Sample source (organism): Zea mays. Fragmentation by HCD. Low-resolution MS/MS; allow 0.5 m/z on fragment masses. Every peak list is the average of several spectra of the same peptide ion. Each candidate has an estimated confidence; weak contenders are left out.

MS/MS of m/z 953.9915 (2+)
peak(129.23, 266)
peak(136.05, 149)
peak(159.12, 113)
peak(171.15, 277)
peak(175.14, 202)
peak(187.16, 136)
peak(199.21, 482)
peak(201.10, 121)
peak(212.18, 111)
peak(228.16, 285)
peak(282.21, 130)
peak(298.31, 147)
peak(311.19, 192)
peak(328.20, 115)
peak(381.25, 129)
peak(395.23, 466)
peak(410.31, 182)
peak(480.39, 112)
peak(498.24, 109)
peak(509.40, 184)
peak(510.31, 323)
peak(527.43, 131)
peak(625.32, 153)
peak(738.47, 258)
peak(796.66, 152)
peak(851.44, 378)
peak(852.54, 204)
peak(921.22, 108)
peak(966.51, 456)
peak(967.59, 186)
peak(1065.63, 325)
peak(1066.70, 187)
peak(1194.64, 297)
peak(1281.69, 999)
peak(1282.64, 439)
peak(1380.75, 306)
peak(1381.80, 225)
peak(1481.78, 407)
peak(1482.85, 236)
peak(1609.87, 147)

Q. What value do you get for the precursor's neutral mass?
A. 1905.968 Da, i.e. (m/z − 1.00728) × 2.

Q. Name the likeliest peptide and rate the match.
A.
1. VVVQTVSEVDILDDGYR (secure, 99%)

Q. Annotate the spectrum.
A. Imm-Y at 136.05, a2 at 171.15, y1 at 175.14, b2 at 199.21, b3 at 298.31, y3 at 395.23, b5-H2O at 509.40, y4 at 510.31, b5 at 527.43, y5 at 625.32, y6 at 738.47, y14-H2O++ at 796.66, y7 at 851.44, y7 iso1 at 852.54, y8 at 966.51, y8 iso1 at 967.59, y9 at 1065.63, y9 iso1 at 1066.70, y10 at 1194.64, y11 at 1281.69, y11 iso1 at 1282.64, y12 at 1380.75, y12 iso1 at 1381.80, y13 at 1481.78, y13 iso1 at 1482.85, y14 at 1609.87